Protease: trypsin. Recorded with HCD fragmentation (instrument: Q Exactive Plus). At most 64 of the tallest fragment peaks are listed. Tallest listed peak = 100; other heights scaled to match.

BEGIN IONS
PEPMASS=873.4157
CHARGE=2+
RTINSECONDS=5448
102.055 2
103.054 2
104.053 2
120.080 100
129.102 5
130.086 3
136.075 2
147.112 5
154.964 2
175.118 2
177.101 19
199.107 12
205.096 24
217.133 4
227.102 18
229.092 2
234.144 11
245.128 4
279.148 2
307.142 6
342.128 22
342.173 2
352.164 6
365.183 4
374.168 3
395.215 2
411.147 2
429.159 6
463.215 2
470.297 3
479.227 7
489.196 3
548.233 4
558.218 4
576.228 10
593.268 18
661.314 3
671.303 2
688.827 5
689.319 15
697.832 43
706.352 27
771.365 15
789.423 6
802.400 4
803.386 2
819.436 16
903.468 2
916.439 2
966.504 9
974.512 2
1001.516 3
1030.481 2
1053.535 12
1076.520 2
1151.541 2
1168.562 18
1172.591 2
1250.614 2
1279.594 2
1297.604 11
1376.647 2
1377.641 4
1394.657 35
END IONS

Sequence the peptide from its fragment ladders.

For precursor m/z 873.4157 and charge 2+: neutral mass 1744.817 Da.

y series from the C-terminal end, starting value H2O + H+ (19.018):
y1 147.112: +128.094 = K
y2 234.144: +87.032 = S
y3 365.183: +131.039 = M
y4 479.227: +114.044 = N
y5 593.268: +114.041 = N
y6 706.352: +113.084 = L/I
y7 819.436: +113.084 = L/I
y8 966.504: +147.068 = F
y9 1053.535: +87.031 = S
y10 1168.562: +115.027 = D
y11 1297.604: +129.042 = E
y12 1394.657: +97.053 = P
Remainder from the last y ion to MH+: 351.17 = a gap (residues unknown)

Reading the b ions from the N-terminus, with a proton (1.007) as the start:
b2 205.096: +204.089 = tentatively F + G, order unknown
b3 352.164: +147.068 = F

Together the steps give <204.089>FPEDSFLLNNMSK, with each open stretch written as its mass. L is written for L/I.

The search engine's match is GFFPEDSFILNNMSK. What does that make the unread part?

GF accounts for the 204.089 gap (calc. 204.090).
The peptide's calculated mass is 1744.813 Da.

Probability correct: 0.99
Assigned peaks: 102.055 -> immonium E | 104.053 -> immonium M | 120.080 -> immonium F | 129.102 -> y1-H2O | 130.086 -> y1-NH3 | 147.112 -> y1 | 177.101 -> a2 | 199.107 -> internal PE-CO | 205.096 -> b2 | 217.133 -> internal FP-CO | 227.102 -> internal PE | 229.092 -> internal NN | 234.144 -> y2 | 245.128 -> internal FP | 342.128 -> internal PED | 342.173 -> internal LNN | 352.164 -> b3 | 365.183 -> y3 | 374.168 -> internal FPE | 429.159 -> internal PEDS | 463.215 -> internal DSFI | 479.227 -> y4 | 489.196 -> internal FPED | 576.228 -> internal PEDSF | 593.268 -> y5 | 688.827 -> y12-H2O^2 | 689.319 -> y6-NH3 | 697.832 -> y12^2 | 706.352 -> y6 | 771.365 -> y13^2 | 819.436 -> y7 | 966.504 -> y8 | 1053.535 -> y9 | 1151.541 -> y10-NH3 | 1168.562 -> y10 | 1279.594 -> y11-H2O | 1297.604 -> y11 | 1376.647 -> y12-H2O | 1377.641 -> y12-NH3 | 1394.657 -> y12